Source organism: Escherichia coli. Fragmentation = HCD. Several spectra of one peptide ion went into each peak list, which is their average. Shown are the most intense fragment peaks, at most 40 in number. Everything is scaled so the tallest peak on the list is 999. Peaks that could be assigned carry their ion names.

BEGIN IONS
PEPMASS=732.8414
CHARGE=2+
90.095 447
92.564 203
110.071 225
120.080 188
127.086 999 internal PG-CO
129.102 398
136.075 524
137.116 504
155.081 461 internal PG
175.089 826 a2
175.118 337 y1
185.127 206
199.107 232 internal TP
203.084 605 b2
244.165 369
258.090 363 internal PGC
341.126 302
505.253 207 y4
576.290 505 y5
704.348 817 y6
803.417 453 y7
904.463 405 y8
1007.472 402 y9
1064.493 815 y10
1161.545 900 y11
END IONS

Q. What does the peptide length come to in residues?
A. 14 residues in total.

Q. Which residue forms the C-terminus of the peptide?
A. Arginine, written R.

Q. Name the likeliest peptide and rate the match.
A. AMTPGCTVQAC[Carbamidomethyl]GLR
Confidence: 99%
Other possibilities: none found